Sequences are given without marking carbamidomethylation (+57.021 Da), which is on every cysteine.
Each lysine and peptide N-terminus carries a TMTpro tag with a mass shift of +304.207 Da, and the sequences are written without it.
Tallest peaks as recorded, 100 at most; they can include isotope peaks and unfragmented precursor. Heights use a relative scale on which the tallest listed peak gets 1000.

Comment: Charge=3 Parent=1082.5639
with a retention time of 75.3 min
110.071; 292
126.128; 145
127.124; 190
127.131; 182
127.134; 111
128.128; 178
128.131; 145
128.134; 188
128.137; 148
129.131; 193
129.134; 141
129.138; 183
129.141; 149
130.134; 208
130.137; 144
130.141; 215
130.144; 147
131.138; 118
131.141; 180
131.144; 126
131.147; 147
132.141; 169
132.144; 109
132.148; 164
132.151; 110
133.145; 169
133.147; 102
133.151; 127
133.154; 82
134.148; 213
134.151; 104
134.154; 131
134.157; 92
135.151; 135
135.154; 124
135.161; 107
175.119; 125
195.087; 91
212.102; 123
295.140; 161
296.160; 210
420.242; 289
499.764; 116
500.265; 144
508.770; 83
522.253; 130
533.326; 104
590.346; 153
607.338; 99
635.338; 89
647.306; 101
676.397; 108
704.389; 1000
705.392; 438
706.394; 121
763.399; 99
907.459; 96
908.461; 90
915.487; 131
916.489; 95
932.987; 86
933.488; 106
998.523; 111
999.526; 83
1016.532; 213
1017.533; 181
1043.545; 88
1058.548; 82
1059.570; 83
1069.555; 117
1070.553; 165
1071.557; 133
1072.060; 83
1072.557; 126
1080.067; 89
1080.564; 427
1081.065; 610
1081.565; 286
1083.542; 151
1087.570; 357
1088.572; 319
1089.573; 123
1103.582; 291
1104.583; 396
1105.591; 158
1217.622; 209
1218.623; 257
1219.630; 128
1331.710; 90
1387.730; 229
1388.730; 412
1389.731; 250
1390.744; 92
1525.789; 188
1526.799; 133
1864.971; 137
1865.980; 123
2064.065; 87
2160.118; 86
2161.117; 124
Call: DLGNPNTAPPTPELHGINPVFLSSNPSR - 0.99
Modified residues: only the fixed ones; Elemental formula: C137[13C]7H226N38[15N]2O45; Monoisotopic mass: 3244.6801 Da; Explained intensity: 75%; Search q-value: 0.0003; Protein match: Polyhomeotic-like protein 1 (PHC1, P78364); Order taken from the database: P5-N6, P9-H15, G16-I17, P19-V20, F21-L22, S23-S27
Peak annotations: 110.071: imm(H), 126.128: tag reporter, 127.124: tag reporter, 127.131: tag reporter, 127.134: tag reporter, 128.128: tag reporter, 128.131: tag reporter, 128.134: tag reporter, 128.137: tag reporter, 129.131: tag reporter, 129.134: tag reporter, 129.138: tag reporter, 129.141: tag reporter, 130.134: tag reporter, 130.137: tag reporter, 130.141: tag reporter, 130.144: tag reporter, 131.138: tag reporter, 131.141: tag reporter, 131.144: tag reporter, 131.147: tag reporter, 132.141: tag reporter, 132.144: tag reporter, 132.148: tag reporter, 132.151: tag reporter, 133.145: tag reporter, 133.147: tag reporter, 133.151: tag reporter, 133.154: tag reporter, 134.148: tag reporter, 134.151: tag reporter, 134.154: tag reporter, 134.157: tag reporter, 135.151: tag reporter, 135.154: tag reporter, 135.161: tag reporter, 175.119: y_1, 195.087: int HG, 212.102: int NP, 296.160: int PPT, 420.242: b_1, 522.253: int PPTPE, 533.326: b_2, 590.346: b_3, 635.338: int PPTPEL, 647.306: y_6, 676.397: a_4, 704.389: b_4, 705.392: b_4+i, 706.394: b_4+2i, 907.459: y_8, 908.461: y_8+i, 915.487: b_6, 916.489: b_6+i, 998.523: b_7-H2O, 999.526: b_7-H2O+i, 1016.532: b_7, 1017.533: b_7+i, 1059.570: a_8, 1069.555: b_8-H2O, 1070.553: b_8-NH3, 1071.557: b_8-NH3+i, 1072.557: b_8-NH3+2i, 1080.067: y_20²⁺, 1087.570: b_8, 1088.572: b_8+i, 1089.573: b_8+2i, 1103.582: y_10, 1104.583: y_10+i, 1105.591: y_10+2i, 1217.622: y_11, 1218.623: y_11+i, 1219.630: y_11+2i, 1387.730: y_13

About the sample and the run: Sample organism: Homo sapiens. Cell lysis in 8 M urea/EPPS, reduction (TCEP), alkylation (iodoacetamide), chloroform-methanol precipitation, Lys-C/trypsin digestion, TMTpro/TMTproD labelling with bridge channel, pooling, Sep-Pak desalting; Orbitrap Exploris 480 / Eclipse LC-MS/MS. Experimental condition: material: cells. The proteins underwent trypsin digestion. Fragmentation type: HCD.